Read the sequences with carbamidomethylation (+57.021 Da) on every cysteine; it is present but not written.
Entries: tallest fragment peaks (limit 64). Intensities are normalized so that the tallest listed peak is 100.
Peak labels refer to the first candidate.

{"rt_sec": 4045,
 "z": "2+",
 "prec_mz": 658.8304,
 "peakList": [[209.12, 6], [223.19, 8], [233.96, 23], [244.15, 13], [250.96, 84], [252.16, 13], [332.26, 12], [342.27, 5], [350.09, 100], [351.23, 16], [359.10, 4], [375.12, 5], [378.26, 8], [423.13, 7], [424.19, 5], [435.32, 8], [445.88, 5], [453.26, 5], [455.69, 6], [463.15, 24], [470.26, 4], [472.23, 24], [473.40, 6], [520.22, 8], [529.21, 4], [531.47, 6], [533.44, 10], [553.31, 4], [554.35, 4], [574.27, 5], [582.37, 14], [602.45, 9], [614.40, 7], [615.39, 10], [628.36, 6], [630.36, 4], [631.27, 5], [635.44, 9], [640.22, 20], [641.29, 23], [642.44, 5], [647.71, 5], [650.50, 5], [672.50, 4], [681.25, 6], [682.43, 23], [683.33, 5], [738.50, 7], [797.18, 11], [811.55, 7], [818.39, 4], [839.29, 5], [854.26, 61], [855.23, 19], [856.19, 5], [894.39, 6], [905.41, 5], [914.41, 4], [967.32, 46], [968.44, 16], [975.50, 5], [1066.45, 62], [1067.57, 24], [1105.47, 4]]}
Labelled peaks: 423.13 is y3 +FEK; 797.18 is y7; 854.26 is y8 +G; 967.32 is y9 +L; 1066.45 is y10 +V; 602.45 is y11++ +H; 250.96 is b2 +LH; 350.09 is b3 +V; 463.15 is b4 +L; 520.22 is b5 +G; 894.39 is b9; 223.19 is a2; 435.32 is a4; 351.23 is b3 iso1; 855.23 is y8 iso1; 968.44 is y9 iso1; 1067.57 is y10 iso1
Interpretation: LHVLGDGSDFEK - 0.99
PTMs: none
Formula: C58H89N15O20
Calculated mass: 1315.6408 Da
Error: +4.1 ppm
Explained intensity: 57%
Backbone bonds with an ion: 6 of 11
Protein's organism: Escherichia coli
Order not shown by the fragments: D6-D9, F10-K12

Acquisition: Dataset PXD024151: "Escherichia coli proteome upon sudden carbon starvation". Sample source (organism): Escherichia coli. Sample conditions: material: cells. Digested with trypsin. Note that the data were acquired on LTQ Orbitrap Elite with CID fragmentation. MS2 resolution: low (0.5 m/z tolerance).